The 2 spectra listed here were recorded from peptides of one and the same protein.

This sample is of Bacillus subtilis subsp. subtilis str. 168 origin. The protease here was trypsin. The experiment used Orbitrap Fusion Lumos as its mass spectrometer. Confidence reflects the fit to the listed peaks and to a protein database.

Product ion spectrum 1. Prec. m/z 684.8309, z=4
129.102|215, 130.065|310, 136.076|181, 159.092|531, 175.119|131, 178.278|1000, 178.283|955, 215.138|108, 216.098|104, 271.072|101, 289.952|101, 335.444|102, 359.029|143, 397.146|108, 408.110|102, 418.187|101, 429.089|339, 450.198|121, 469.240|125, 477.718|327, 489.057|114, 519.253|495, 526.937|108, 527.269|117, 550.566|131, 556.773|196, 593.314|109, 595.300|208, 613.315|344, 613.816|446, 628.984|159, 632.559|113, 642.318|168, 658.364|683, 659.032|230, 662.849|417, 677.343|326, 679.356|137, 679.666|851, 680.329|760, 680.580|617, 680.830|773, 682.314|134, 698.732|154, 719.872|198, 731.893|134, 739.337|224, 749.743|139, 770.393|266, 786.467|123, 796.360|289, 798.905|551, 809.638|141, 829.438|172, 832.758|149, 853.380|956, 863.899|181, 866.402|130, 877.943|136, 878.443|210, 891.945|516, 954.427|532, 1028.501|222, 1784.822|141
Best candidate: KIDEHGADVFLVNTGWTGGGYGTGER, high, 99%
Annotated peaks:
853.380  y9
680.830  precursor-NH3^4 M+1
680.580  precursor-NH3^4
798.905  b15^2
954.427  y10
159.092  imm(W)
891.945  b16^2
519.253  y5
613.816  b11^2 M+1
662.849  b12^2
613.315  b11^2
477.718  y10^2
796.360  y8
770.393  b14^2
739.337  y7
719.872  b13^2
556.773  b10^2
136.076  imm(Y)
682.314  y6
175.119  y1
866.402  b8
216.098  int(NT)
418.187  y9-H2O^2

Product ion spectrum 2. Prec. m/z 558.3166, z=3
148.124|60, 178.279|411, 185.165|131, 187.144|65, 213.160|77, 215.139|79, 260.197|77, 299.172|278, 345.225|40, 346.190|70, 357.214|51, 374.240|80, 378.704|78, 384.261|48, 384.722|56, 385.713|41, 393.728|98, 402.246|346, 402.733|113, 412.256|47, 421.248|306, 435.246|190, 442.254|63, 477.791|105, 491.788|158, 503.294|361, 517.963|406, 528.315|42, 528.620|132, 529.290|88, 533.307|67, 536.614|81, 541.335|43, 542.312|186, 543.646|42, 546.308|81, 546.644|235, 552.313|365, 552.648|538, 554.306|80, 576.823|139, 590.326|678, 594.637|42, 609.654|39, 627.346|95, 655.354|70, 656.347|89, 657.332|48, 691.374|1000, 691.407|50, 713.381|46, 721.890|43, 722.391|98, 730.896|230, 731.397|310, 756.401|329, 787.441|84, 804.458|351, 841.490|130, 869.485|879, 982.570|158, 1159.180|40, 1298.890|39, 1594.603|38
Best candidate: VLSRNEGILTSTGAVR, high, 99%
Annotated peaks:
691.374  y7
869.485  b8
590.326  y6
503.294  y5
804.458  y8
402.246  y4
756.401  b7
731.397  y14^2 M+1
730.896  y14^2
435.246  b8^2
542.312  b10^2
491.788  b9^2
982.570  b9
576.823  b11-H2O^2
185.165  a2
841.490  a8
402.733  y8^2
393.728  y8-H2O^2
627.346  b12-H2O^2
656.347  b13-NH3^2
787.441  y15^2
215.139  int(LT)
378.704  b7^2
213.160  b2
346.190  y7^2
533.307  b10-H2O^2
187.144  int(LT-CO)
721.890  y14-H2O^2
345.225  y3

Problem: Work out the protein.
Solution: Phosphoenolpyruvate carboxykinase (ATP) (pckA, P54418).

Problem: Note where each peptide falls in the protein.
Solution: VLSRNEGILTSTGAVR (32-47), KIDEHGADVFLVNTGWTGGGYGTGER (413-438).

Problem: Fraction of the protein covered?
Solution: Out of 527 residues, 42; that is 8%.